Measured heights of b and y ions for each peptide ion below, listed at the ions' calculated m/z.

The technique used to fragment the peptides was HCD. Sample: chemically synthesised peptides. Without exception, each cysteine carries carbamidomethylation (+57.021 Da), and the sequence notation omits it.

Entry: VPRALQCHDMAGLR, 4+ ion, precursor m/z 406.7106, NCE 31
175.119	12	y1
197.128	1	b2
288.203	2	y2
345.224	11	y3
359.847	1	b9+++
400.198	9	y7++
413.224	1	b7++
416.262	18	y4
424.267	1	b4
476.571	2	y12+++
480.213	4	y8++
508.922	100	y13+++
537.351	1	b5
539.267	6	b9++
544.242	1	y9++
547.302	23	y5
600.784	1	y10++
604.787	1	b10++
636.303	1	y11++
662.329	29	y6
665.409	1	b6
714.353	1	y12++
799.388	6	y7
825.440	1	b7
959.419	2	y8

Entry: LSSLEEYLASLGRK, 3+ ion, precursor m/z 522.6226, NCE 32
147.113	17	y1
201.123	57	b2
280.679	3	y5++
288.155	2	b3
303.214	3	y2
316.198	7	y6++
360.235	16	y3
372.740	3	y7++
401.239	5	b4
454.272	10	y8++
473.319	9	y4
518.793	14	y9++
560.352	37	y5
583.314	52	y10++
631.389	53	y6
639.856	29	y11++
659.325	3	b6
683.372	99	y12++
726.888	100	y13++
744.473	23	y7
822.388	4	b7
907.536	21	y8
1036.579	13	y9
1165.621	7	y10

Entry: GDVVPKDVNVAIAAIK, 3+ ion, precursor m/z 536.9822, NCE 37
147.113	36	y1
173.056	19	b2
258.181	1	y5++
260.197	32	y2
272.124	100	b3
331.234	25	y3
356.187	1	b7++
371.193	21	b4
402.271	50	y4
462.743	1	b9++
515.355	43	y5
571.351	23	y11++
586.392	71	y6
596.340	1	b6
619.877	54	y12++
669.411	7	y13++
685.461	16	y7
711.367	10	b7
799.504	18	y8
810.436	11	b8
898.572	10	y9
924.479	23	b9
1013.599	31	y10
1023.547	1	b10
1141.694	6	y11
1238.747	2	y12

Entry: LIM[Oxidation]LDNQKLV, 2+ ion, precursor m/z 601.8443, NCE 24
118.086	10	y1
227.175	23	b2
231.170	11	y2
374.211	23	b3
486.763	17	b8++
543.305	37	b9++
602.322	100	b5
716.394	15	y6
829.478	16	y7
844.423	10	b7
972.518	15	b8
976.513	55	y8

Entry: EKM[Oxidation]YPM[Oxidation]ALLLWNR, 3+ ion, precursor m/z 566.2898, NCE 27
175.119	17	y1
289.162	10	y2
294.666	11	y4++
351.208	4	y5++
406.669	6	b6++
407.750	3	y6++
442.188	12	b7++
475.241	62	y3
498.730	12	b8++
555.272	10	b9++
565.313	9	y9++
568.244	3	b4
588.325	94	y4
701.409	100	y5
784.410	3	y12++
814.493	13	y6
883.369	12	b7
885.531	15	y7
996.453	5	b8
1109.537	3	b9

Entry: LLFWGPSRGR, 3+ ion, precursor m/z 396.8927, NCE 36
175.119	76	y1
227.175	14	b2
232.140	12	y2
286.667	13	y5++
315.178	48	y6++
408.217	100	y7++
481.751	96	y8++
538.293	33	y9++
629.348	32	y6

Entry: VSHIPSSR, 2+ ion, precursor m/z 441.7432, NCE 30
175.119	7	y1
187.108	4	b2
324.167	28	b3
348.693	17	y6++
392.209	13	y7++
437.251	3	b4
446.236	100	y4
559.320	27	y5
696.379	6	y6
783.411	2	y7